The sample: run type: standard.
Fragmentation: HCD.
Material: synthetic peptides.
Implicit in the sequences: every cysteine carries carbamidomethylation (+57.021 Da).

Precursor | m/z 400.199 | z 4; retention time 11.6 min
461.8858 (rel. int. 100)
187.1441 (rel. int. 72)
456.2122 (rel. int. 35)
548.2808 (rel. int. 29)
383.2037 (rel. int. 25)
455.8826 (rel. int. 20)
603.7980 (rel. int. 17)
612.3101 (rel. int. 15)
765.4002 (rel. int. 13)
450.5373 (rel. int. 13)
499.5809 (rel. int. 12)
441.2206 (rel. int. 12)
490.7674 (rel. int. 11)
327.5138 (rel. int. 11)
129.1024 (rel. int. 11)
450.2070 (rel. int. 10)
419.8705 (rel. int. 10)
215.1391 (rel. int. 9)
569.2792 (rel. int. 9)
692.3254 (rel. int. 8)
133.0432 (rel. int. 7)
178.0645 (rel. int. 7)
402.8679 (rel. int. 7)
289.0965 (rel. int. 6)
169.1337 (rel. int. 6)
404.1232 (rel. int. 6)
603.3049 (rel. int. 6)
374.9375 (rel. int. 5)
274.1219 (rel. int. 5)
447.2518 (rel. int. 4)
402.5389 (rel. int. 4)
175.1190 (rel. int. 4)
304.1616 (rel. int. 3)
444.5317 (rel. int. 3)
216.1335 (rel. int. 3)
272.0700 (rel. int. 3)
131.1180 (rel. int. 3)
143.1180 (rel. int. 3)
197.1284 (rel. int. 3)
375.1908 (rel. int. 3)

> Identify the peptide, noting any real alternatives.
TLCQDSKPVQHER
Estimated confidence: near certain, 99%

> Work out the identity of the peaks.
  461.8858 y11+++
  187.1441 a2
  548.2808 y9++
  383.2037 y6++
  603.7980 y10-NH3++
  612.3101 y10++
  765.4002 y6
  499.5809 y12+++
  441.2206 y3
  490.7674 y8++
  327.5138 y8+++
  215.1391 b2
  569.2792 y4
  692.3254 y11++
  133.0432 imm. C(cam)
  289.0965 CQ internal
  404.1232 CQD internal
  603.3049 y10-H2O++
  374.9375 y12++++
  274.1219 LC internal
  447.2518 y7++
  175.1190 y1
  304.1616 y2
  216.1335 SK internal
  197.1284 b2-H2O
  375.1908 y12++++ 13C